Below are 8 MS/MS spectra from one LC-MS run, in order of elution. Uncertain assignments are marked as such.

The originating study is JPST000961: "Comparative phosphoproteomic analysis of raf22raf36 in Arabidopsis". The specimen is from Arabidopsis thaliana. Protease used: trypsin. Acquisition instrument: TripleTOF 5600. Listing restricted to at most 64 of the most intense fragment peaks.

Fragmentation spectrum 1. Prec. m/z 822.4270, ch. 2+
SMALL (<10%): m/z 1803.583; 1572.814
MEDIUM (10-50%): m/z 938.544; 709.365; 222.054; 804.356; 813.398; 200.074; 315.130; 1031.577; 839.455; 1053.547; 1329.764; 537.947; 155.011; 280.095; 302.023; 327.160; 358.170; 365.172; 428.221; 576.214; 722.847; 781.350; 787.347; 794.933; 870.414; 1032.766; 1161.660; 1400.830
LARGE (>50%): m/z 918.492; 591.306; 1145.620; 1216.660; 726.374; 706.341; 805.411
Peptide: NAELANLLVDPEFAK
Confidence: high
Theoretical neutral mass: 1642.8566 Da | Cleavages seen: 8 of 14 | Stretches of unproven order: N1-E3, P11-K15
Annotated peaks: b3 315.130; b4 428.221; y5 591.306; y6 706.341; b7-NH3 709.365; b7 726.374; y7 805.411; b8 839.455; y8 918.492; b9 938.544; y9 1031.577; b10 1053.547; y10 1145.620; y11 1216.660; y12 1329.764

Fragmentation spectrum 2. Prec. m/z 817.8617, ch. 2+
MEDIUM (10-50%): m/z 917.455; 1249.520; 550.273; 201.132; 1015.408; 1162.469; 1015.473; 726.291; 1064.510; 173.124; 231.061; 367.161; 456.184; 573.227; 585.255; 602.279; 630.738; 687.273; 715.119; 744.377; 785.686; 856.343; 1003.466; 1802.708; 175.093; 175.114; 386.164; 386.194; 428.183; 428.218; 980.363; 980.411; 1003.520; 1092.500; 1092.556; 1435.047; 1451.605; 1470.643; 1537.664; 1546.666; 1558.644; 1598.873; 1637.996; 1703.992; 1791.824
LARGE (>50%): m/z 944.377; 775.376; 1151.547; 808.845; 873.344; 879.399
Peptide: SLNASFAATSANS[Phospho]ASR
Confidence: very low
Next best: SLNASFAATSANSAS[Phospho]R (very low); SLNASFAATS[Phospho]ANSASR (very low)
Annotated peaks for the first candidate: a2 173.124; b4 386.194; y11-NH3(2+) 573.227; b6-H2O 602.279; b8-H2O 744.377; y8-H3PO4 775.376; parent-H2O(2+) 808.845; y8 873.344; y10-H3PO4 917.455; y9 944.377; b11-H2O 1003.466; y10 1015.408; y11-H3PO4 1064.510; y12-H3PO4 1151.547; y11 1162.469; y12 1249.520

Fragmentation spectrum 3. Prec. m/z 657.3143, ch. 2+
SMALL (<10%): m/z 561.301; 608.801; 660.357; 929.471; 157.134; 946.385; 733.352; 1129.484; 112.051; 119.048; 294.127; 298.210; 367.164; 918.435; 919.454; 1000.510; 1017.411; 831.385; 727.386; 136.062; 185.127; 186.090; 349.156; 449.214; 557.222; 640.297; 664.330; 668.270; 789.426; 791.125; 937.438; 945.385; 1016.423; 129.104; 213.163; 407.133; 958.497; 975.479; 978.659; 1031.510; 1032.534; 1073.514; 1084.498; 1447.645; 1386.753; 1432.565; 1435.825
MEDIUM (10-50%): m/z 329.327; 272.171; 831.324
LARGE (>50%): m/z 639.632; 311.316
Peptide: ALLANYSQT[Phospho]PR
Confidence: moderate
Next best: ALLANYS[Phospho]QTPR (very low)
Annotated peaks for the first candidate: a2 157.134; b2 185.127; y2 272.171; b3 298.210; y5 668.270; y6-H3PO4 733.352; y6 831.324; y8-H3PO4 918.435; y7 945.385; y8 1016.423; y9-H3PO4 1031.510; y9 1129.484

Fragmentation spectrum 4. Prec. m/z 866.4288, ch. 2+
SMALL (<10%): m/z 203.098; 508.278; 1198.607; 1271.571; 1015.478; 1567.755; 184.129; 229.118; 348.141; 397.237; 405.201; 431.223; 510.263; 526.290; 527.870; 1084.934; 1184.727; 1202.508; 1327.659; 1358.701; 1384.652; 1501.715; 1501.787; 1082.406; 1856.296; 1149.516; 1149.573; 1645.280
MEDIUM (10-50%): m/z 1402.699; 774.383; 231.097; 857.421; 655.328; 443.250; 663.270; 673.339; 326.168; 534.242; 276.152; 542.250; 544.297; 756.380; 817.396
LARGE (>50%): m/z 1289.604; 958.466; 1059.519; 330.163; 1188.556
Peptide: TEVITETPVVEEEEK
Confidence: very high
Theoretical neutral mass: 1730.8462 Da | Cleavages seen: 10 of 14 | Stretches of unproven order: T1-E2, P8-V10, E14-K15
Annotated peaks: int EV 229.118; b2 231.097; y2 276.152; b3 330.163; y3 405.201; b4 443.250; b5-H2O 526.290; y4 534.242; b5 544.297; b6-H2O 655.328; y5 663.270; b6 673.339; b7-H2O 756.380; b7 774.383; parent-H2O(2+) 857.421; y8 958.466; y9 1059.519; y10 1188.556; b11 1198.607; y11 1289.604; b12 1327.659; y12 1402.699; y13 1501.787; b14-H2O 1567.755

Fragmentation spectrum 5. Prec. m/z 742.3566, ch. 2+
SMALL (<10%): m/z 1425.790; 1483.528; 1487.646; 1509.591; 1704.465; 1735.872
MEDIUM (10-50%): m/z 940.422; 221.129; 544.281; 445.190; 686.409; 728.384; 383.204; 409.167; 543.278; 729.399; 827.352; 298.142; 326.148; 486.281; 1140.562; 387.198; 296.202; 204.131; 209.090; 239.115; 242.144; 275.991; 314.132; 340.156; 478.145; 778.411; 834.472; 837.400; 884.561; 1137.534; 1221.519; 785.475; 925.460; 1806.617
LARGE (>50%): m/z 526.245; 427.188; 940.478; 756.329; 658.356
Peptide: [Acetyl]-ATETVLATAVS[Phospho]NGK
Confidence: high
Theoretical neutral mass: 1482.6967 Da | Cleavages seen: 5 of 13 | Stretches of unproven order: A1-E3, V5-L6, T8-N12, G13-K14
Annotated peaks: y2 204.131; y4-H3PO4 387.198; b4-H2O 427.188; b4 445.190; b5-H2O 526.245; y7-H3PO4 658.356; b7 728.384; y8-H3PO4 729.399; y7 756.329; y8 827.352; y11 1140.562

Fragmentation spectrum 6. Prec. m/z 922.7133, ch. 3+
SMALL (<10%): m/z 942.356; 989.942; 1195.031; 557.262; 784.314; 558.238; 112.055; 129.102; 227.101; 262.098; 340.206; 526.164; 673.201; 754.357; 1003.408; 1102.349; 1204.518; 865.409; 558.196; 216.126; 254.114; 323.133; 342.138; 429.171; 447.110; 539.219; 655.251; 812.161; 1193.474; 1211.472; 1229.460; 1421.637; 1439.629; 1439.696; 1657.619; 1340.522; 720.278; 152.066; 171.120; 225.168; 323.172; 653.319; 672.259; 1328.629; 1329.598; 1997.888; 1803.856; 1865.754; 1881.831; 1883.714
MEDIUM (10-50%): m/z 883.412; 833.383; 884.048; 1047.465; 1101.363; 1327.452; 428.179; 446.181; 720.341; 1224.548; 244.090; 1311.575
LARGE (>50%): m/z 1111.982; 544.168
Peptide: KPNPSETEPEDSKPEPSEDEPSS[Phospho]SS
Confidence: very low
Next best: KPNPSETEPEDSKPEPSEDEPSSS[Phospho]S (very low); KPNPSETEPEDSKPEPSEDEPSSSS[Phospho] (very low); KPNPSETEPEDSKPEPSEDEPS[Phospho]SSS (very low)
Annotated peaks for the first candidate: int EP 227.101; b3-NH3 323.172; int NPSE 428.179; y5-H3PO4 446.181; y4 447.110; y5-H2O 526.164; y5 544.168; b6 653.319; y6 673.201; b13(2+) 720.341; b15(2+) 833.383; b8-H2O 865.409; b8 883.412; y17(2+) 942.356; b18(2+) 989.942; b19(2+) 1047.465; y10 1101.363; b20(2+) 1111.982; b22-H2O(2+) 1195.031; b11 1224.548; y12-H3PO4 1229.460; b12 1311.575; y12 1327.452; b13-H2O 1421.637; y15 1657.619; y17 1883.714

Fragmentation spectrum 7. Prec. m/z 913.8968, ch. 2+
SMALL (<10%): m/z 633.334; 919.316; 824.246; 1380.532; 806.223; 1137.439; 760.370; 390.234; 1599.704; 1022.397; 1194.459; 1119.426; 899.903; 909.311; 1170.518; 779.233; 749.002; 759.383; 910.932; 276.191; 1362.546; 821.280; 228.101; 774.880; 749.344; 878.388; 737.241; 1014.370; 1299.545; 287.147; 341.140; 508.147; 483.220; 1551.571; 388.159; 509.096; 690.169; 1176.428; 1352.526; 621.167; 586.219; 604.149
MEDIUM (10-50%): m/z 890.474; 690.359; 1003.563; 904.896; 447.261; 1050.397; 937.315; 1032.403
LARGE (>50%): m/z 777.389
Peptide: FTWEY[Phospho]SRSGHYSVK
Confidence: very low
Next best: FTWEYSRS[Phospho]GHYSVK (very low); FTWEYS[Phospho]RSGHYSVK (very low); FT[Phospho]WEYSRSGHYSVK (very low)
Annotated peaks for the first candidate: int HYS 388.159; y5 633.334; y6 690.359; y7-H2O 759.383; y7 777.389; parent-H2O(2+) 904.896; b7-H2O 1032.403; b7 1050.397; b8-H2O 1119.426; b8 1137.439; b9 1194.459

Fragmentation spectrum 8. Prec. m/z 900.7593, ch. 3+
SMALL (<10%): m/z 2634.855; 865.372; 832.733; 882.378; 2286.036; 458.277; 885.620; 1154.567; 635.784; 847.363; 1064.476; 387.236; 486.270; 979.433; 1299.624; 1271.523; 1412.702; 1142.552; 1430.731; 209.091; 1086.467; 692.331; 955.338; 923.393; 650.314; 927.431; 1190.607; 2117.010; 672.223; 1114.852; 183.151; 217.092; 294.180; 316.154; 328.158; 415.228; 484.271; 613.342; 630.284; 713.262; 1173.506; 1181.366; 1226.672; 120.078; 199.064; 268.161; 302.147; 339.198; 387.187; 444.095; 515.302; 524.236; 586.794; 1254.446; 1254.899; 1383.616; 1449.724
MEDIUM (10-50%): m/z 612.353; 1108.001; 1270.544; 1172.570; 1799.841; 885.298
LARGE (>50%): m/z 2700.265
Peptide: FGPLASGLENETTLPSYGSS[Phospho]PPRDK
Confidence: high
Next best: FGPLASGLENETTLPSYGS[Phospho]SPPRDK (very low)
Theoretical neutral mass: 2699.2480 Da | Cleavages seen: 13 of 24 | Stretches of unproven order: F1-G2, G7-L8, E9-T13, G18-S20, P22-K25
Annotated peaks for the first candidate: b3 302.147; int SGLE 387.187; b4 415.228; a5 458.277; b5 486.270; y4 515.302; y11-H3PO4(2+) 586.794; y5 612.353; y11(2+) 635.784; y12(2+) 692.331; y23(3+) 832.733; y8 923.393; y17(2+) 979.433; y19(2+) 1064.476; y9 1086.467; y20(2+) 1108.001; y11-H3PO4 1172.570; y10 1173.506; y11 1270.544; b13-H2O 1299.624; y12 1383.616; b14-H2O 1412.702; b14 1430.731; y20-H3PO4 2117.010; y21 2286.036; parent 2700.265